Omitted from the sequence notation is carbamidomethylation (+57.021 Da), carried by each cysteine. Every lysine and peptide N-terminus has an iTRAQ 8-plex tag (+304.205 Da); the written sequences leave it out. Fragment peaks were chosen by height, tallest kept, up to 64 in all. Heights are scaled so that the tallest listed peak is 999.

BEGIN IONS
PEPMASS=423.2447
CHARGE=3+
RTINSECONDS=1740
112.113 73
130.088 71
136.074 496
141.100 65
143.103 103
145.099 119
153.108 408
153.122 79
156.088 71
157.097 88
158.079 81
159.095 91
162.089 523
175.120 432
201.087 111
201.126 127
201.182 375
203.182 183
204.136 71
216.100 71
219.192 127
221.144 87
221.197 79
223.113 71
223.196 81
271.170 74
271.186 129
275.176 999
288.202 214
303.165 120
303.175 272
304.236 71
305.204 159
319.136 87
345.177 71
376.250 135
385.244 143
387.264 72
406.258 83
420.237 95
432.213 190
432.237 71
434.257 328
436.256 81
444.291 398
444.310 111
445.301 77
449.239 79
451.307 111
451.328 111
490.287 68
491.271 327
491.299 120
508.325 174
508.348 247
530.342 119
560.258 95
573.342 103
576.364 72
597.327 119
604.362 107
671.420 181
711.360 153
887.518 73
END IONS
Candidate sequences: {"EYNIGVLR": "fairly high"}
Mods: only the fixed ones | Matched intensity: 24% | Cleavages seen: 7 of 7 | Protein's organism: Felis catus | Neutral mass: 1266.712 Da | Residues the ladder does not order: none
Fragment matches: 175.120 y1, 288.202 y2, 387.264 y3, 444.291 y4, 671.420 y6, 434.257 b1, 597.327 b2, 711.360 b3, 406.258 a1, 136.074 Y immonium

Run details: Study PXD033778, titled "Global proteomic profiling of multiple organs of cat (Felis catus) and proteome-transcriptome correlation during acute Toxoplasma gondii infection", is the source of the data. Sampled organism(s): Felis catus. Enzyme: trypsin. The peptides were measured on TripleTOF 5600.